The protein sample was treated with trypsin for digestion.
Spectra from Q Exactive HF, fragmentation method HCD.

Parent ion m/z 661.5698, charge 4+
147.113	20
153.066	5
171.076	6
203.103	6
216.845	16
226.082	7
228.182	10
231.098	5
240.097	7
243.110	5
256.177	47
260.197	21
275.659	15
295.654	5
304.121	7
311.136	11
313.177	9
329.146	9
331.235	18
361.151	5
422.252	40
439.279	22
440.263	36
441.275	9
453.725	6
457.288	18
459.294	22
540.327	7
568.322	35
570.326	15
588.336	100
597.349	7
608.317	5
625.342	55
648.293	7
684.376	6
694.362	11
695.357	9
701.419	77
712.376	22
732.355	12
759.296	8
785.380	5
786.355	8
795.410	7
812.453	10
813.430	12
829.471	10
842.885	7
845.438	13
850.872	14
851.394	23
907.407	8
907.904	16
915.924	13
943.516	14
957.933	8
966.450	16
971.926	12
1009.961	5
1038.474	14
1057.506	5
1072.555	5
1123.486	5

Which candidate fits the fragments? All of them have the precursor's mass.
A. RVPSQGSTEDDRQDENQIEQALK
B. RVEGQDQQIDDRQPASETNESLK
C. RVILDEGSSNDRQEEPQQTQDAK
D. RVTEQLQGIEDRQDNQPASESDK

Final answer: A, RVPSQGSTEDDRQDENQIEQALK.

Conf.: 99%
Labelled peaks:
* 147.113 = y1
* 203.103 = internal TE-CO
* 228.182 = a2
* 231.098 = internal TE
* 243.110 = internal NQ
* 256.177 = b2
* 260.197 = y2
* 275.659 = b5-H2O(2+)
* 311.136 = internal EQA-H2O
* 313.177 = b6(2+)
* 329.146 = internal EQA
* 331.235 = y3
* 422.252 = b4-H2O
* 440.263 = b4
* 459.294 = y4
* 540.327 = a5
* 568.322 = b5
* 570.326 = y5-H2O
* 588.336 = y5
* 597.349 = a6
* 608.317 = b6-NH3
* 625.342 = b6
* 648.293 = b17(3+)
* 684.376 = a7
* 694.362 = b7-H2O
* 695.357 = b7-NH3
* 701.419 = y6
* 712.376 = b7
* 785.380 = y13-NH3(2+)
* 786.355 = b14(2+)
* 795.410 = b8-H2O
* 812.453 = y7-NH3
* 813.430 = b8
* 829.471 = y7
* 842.885 = y14-NH3(2+)
* 850.872 = b15(2+)
* 851.394 = y14(2+)
* 907.407 = y15-NH3(2+)
* 907.904 = b16(2+)
* 915.924 = y15(2+)
* 943.516 = y8
* 957.933 = y16-NH3(2+)
* 966.450 = y16(2+)
* 971.926 = b17(2+)
* 1009.961 = y17(2+)
* 1038.474 = y18(2+)
* 1057.506 = b10
* 1072.555 = y9